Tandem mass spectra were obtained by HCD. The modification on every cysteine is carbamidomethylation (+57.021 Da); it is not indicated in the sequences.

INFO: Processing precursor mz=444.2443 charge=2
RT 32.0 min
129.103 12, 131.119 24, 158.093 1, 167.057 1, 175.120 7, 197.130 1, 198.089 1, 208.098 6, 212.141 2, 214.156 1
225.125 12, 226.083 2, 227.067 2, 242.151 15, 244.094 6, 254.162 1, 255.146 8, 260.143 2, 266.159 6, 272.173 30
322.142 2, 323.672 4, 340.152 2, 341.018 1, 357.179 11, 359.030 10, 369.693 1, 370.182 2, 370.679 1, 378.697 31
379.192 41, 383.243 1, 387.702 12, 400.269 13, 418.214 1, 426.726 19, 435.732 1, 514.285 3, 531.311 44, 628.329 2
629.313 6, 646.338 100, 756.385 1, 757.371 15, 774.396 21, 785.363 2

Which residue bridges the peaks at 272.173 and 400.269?
Peak-to-peak difference 128.096; matches lysine (K), residue mass 128.095.

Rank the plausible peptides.
#1 LQDMKPR | very high

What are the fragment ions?
175.12 [y1], 272.17 [y2], 400.27 [y3], 531.31 [y4], 266.16 [y4++], 646.34 [y5], 323.67 [y5++], 774.40 [y6], 387.70 [y6++], 242.15 [b2], 357.18 [b3], 158.09 [y1-NH3], 254.16 [y2-H2O], 255.15 [y2-NH3], 383.24 [y3-NH3], 514.29 [y4-NH3], 628.33 [y5-H2O], 629.31 [y5-NH3], 756.39 [y6-H2O], 757.37 [y6-NH3], 378.70 [y6-H2O++], 379.19 [y6-NH3++], 225.13 [b2-NH3], 340.15 [b3-NH3], 214.16 [a2], 435.73 [precursor-NH3++], 244.09 [int QD], 260.14 [int MK]

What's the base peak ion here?
The ion observed at m/z 646.338 is y5. It represents the last 5 residues (DMKPR), charge 1+.

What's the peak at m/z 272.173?
The peak at m/z 272.173 is assigned to y2, which represents the last 2 residues (PR), charge 1+.